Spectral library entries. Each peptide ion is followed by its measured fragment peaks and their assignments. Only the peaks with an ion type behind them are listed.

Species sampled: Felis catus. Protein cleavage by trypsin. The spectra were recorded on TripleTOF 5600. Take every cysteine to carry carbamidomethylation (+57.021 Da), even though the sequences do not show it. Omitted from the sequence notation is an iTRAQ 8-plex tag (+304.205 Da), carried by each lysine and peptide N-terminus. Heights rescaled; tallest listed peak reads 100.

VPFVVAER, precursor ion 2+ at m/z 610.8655
pk 817.46 100 [y(7)]
pk 404.28 57 [b(1)]
pk 175.12 55 [y(1)]
pk 344.20 18 [internal PFV]
pk 305.21 18 [whole tag]
pk 158.09 11 [y(1)-NH3]
pk 917.57 10 [b(6)]
pk 376.29 9 [a(1)]
pk 474.27 6 [y(4)]
pk 443.27 6 [internal PFVV]
Confidence: 90%

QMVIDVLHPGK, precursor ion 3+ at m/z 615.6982
pk 605.39 100 [y(3)]
pk 891.49 73 [b(5)]
pk 110.07 53 [imm H]
pk 990.55 40 [b(6)]
pk 564.31 34 [b(2)]
pk 433.27 33 [b(1)]
pk 663.38 30 [b(3)]
pk 1103.65 30 [b(7)]
pk 508.34 25 [y(2)]
pk 451.31 21 [y(1)]
pk 1845.08 15 [parent]
pk 305.21 8 [whole tag]
pk 776.47 8 [b(4)]
pk 635.39 5 [a(3)]
pk 235.12 5 [internal HP]
pk 724.44 5 [y(4)-H2O]
pk 742.45 4 [y(4)]
pk 229.12 4 [internal ID]
pk 328.19 4 [internal VID]
pk 536.32 3 [a(2)]
Confidence: 99%